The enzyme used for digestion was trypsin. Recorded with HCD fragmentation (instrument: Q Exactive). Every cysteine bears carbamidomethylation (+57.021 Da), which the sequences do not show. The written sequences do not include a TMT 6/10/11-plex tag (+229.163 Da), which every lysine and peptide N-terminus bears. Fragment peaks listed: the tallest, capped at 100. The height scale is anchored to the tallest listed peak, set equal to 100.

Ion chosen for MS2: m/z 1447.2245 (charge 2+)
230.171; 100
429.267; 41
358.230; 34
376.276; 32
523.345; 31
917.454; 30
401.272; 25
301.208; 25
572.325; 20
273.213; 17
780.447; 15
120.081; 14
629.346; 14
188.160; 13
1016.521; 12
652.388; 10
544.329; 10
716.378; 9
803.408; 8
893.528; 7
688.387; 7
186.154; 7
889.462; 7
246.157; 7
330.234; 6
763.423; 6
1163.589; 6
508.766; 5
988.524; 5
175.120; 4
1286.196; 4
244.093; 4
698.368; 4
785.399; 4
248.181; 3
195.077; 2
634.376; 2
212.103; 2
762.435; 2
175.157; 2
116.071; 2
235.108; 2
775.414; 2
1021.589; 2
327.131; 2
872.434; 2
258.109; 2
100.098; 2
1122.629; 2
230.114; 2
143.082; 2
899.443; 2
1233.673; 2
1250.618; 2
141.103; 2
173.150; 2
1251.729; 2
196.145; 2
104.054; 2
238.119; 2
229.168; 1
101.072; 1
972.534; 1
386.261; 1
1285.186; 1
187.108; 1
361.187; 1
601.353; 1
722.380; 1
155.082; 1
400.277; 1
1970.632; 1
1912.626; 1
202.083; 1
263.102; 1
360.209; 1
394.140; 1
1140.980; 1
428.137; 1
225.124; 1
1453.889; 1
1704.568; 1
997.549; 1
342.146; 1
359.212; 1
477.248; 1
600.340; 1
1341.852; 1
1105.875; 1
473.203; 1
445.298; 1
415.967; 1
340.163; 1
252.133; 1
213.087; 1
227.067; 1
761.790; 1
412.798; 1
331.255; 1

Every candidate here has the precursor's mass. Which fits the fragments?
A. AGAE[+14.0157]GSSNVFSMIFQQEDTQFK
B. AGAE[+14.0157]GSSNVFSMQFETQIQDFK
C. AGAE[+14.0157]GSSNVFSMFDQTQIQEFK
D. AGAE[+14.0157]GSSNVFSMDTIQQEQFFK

The answer is C. Series b and y, matched ions: 13 for A, 13 for B, 18 for C and 13 for D.

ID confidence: 90%
Fragment annotation:
y1	376.276
y2	523.345
y3	652.388
y4	780.447
y5	893.528
y6	1021.589
y7	1122.629
b1	301.208
b2	358.230
b3	429.267
b4	572.325
b5	629.346
b6	716.378
b7	803.408
b8	917.454
b9	1016.521
b10	1163.589
b11	1250.618
y3-H2O	634.376
y4-H2O	762.435
y4-NH3	763.423
y8-NH3	1233.673
b6-H2O	698.368
b7-H2O	785.399
b8-H2O	899.443
a1	273.213
a2	330.234
a3	401.272
a4	544.329
a5	601.353
a6	688.387
a7	775.414
a8	889.462
a9	988.524
int SN	202.083
int QT-H2O	212.103
int QT	230.114
int FS	235.108
int DQ	244.093
int QE	258.109
int FD	263.102
int NVF	361.187
int MFD	394.140
int DQTQ	473.203
immonium Q	101.072
immonium M	104.054
immonium F	120.081
cleaved tag	230.171